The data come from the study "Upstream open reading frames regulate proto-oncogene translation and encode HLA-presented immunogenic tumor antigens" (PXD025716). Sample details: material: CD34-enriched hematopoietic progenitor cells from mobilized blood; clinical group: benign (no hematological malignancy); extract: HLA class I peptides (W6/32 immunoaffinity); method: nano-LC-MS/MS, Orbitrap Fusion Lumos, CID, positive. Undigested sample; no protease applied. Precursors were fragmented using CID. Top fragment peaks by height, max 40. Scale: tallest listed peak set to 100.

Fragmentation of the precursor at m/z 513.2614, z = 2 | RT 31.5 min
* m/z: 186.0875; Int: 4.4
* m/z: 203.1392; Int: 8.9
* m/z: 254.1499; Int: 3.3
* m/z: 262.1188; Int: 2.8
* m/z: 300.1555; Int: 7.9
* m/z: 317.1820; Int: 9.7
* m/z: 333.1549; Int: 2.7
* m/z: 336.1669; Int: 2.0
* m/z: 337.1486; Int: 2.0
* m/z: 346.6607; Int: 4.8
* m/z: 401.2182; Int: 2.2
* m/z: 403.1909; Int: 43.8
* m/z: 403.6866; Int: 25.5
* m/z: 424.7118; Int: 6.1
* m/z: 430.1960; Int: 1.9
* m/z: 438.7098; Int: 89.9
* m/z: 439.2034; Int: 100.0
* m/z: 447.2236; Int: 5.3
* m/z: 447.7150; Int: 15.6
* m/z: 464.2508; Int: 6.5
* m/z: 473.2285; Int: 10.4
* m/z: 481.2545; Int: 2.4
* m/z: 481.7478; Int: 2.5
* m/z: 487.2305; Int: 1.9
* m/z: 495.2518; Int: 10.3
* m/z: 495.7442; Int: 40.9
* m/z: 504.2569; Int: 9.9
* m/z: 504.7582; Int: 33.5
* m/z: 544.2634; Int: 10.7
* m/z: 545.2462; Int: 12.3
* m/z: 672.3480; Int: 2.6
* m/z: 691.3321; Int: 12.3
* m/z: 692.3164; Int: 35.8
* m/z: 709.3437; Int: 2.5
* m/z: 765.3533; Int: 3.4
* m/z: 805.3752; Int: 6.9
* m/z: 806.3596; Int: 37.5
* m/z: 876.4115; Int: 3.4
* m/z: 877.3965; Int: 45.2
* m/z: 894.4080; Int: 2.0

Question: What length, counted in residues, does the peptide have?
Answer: 9 residues.

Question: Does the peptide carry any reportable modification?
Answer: The answer is no.

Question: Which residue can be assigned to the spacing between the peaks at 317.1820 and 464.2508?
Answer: The distance between the peaks is 147.0688, which fits the residue mass of phenylalanine (F), 147.0684.

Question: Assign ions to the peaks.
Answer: 439.2034: b8-17(2+) | 438.7098: b8-18(2+) | 877.3965: b8-17 | 403.1909: b7-18(2+) | 806.3596: b7-17 | 692.3164: b6-17 | 403.6866: b7-17(2+) | 447.7150: b8(2+) | 545.2462: b5-17 | 691.3321: b6-18 | 544.2634: b5-18 | 473.2285: b4-18 | 504.2569: p-18(2+) | 317.1820: y3 | 203.1392: y2 | 300.1555: y3-17 | 805.3752: b7-18 | 464.2508: y4 | 447.2236: y4-17 | 346.6607: b6-17(2+) | 186.0875: int NA | 876.4115: b8-18 | 262.1188: int FN | 333.1549: int AFN | 672.3480: y6 | 709.3437: b6 | 337.1486: b3-17 | 336.1669: b3-18

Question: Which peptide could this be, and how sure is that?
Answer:
1. QPQHAFNAL [99%]

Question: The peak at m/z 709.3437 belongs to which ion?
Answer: At m/z 709.3437: b6, corresponding to the first 6 residues (QPQHAF), charge 1+.